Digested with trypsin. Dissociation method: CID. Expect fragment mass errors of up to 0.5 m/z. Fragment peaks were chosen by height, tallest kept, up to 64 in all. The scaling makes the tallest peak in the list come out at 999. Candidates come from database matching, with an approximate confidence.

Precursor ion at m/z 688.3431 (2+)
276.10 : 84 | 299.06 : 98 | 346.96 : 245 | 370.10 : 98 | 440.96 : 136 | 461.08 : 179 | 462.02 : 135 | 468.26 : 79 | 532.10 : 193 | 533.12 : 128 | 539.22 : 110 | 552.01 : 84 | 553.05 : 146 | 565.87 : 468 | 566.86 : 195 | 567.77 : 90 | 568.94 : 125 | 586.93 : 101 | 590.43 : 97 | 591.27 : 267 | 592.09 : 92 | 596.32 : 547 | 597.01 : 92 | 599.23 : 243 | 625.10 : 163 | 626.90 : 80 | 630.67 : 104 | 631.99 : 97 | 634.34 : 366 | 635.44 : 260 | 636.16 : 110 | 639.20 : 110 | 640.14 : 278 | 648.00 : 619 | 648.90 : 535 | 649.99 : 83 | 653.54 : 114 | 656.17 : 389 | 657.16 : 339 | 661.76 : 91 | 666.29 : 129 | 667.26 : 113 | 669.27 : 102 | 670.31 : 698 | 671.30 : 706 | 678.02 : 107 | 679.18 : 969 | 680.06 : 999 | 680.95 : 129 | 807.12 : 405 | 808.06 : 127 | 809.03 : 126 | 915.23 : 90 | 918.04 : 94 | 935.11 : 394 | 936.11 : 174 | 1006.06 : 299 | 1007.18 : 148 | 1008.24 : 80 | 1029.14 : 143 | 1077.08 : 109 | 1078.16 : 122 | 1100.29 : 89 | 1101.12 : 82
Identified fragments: 276.10 (y2), 346.96 (y3), 461.08 (y4), 532.10 (y5), 807.12 (y7), 935.11 (y8), 468.26 (y8++), 539.22 (y10++), 596.32 (y11++), 299.06 (b3), 370.10 (b4), 440.96 (b5), 568.94 (b6), 915.23 (b9), 1029.14 (b10), 1100.29 (b11), 552.01 (b6-NH3), 808.06 (y7 13C), 936.11 (y8 13C)
Rank 1: IANAAQQM[Oxidation]ANATR
Reliability: 0.55
Alternative assignments: IANAAQQMSNATR 0.45
Different peptides fit this precursor.
Precursor neutral mass: 1374.672 Da